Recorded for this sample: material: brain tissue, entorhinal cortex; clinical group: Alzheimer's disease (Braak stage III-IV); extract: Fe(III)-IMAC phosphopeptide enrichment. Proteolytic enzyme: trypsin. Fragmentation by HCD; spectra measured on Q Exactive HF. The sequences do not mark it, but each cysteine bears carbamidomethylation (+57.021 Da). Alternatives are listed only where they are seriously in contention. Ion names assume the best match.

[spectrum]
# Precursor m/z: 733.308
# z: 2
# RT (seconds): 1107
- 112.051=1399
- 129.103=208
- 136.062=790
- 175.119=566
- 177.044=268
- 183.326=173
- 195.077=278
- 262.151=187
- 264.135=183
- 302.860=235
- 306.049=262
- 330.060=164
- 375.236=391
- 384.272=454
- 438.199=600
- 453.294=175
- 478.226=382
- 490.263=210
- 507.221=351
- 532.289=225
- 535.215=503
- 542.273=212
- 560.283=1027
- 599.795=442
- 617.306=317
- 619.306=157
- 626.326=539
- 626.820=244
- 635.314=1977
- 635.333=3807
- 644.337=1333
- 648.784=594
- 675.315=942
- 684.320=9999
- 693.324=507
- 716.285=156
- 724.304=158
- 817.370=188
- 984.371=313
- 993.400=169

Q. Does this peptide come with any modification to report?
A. Yes. Modification entry: phosphorylation on S4 and phosphorylation on S6.

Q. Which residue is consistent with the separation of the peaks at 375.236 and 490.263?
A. The gap comes to 115.027. The residue that fits is aspartate (D), residue mass 115.027.

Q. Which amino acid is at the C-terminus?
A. It is arginine (R).

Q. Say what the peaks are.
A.
- y1, 175.119
- y3, 375.236
- y4, 490.263
- y5, 619.306
- b3, 384.272
- y7-H3PO4, 817.370
- y8-H3PO4, 984.371
- b4-H3PO4, 453.294
- b8-H3PO4, 993.400
- prec-H3PO4++, 684.320
- prec-H2O++, 724.304

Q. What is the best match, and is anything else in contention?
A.
#1 VRKS(+79.97)ES(+79.97)EDSIR [very strong]

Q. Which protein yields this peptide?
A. Sodium channel protein type 2 subunit alpha (SCN2A, Q99250), residues 523 to 533.

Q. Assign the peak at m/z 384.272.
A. m/z 384.272, ion b3, the first 3 residues (VRK), charge 1+.

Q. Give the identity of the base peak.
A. The peak at m/z 684.320 is the ion prec-H3PO4++, which here means the whole peptide after loss of phosphoric acid.